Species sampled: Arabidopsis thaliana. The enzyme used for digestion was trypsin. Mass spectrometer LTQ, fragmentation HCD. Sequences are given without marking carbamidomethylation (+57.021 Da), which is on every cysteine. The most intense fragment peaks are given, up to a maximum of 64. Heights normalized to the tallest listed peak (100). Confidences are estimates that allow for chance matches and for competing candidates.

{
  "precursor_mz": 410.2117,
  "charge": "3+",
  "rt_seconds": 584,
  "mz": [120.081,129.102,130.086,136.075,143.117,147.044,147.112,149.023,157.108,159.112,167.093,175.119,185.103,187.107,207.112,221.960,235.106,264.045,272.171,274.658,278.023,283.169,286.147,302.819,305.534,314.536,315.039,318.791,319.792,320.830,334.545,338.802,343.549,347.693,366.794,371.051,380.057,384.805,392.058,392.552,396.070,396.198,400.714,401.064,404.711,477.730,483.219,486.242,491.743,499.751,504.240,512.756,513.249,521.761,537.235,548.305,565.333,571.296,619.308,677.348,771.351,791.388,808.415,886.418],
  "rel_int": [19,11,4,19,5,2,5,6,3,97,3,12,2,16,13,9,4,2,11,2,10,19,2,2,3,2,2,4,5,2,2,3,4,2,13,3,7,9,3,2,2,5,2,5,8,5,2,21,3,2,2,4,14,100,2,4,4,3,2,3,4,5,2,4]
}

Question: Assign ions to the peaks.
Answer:
  175.119 y1
  272.171 y2
  565.333 y4
  283.169 y4²⁺
  347.693 y5²⁺
  808.415 y6
  404.711 y6²⁺
  486.242 y7²⁺
  521.761 y8²⁺
  571.296 y9²⁺
  187.107 b2
  157.108 y1-H2O
  548.305 y4-NH3
  274.658 y4-NH3²⁺
  677.348 y5-NH3
  791.388 y6-NH3
  396.198 y6-NH3²⁺
  477.730 y7-NH3²⁺
  512.756 y8-H2O²⁺
  513.249 y8-NH3²⁺
  159.112 a2
  207.112 int AY-CO
  235.106 int AY
  136.075 Y immonium

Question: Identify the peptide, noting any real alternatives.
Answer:
1) SVAYNEHRPR (confidence 99%)

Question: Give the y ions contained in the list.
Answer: y1, y2, y4, y5, y6, y7, y8 and y9.

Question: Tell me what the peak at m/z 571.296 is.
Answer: The peak at m/z 571.296 belongs to y9²⁺, i.e. the last 9 residues (VAYNEHRPR), charge 2+.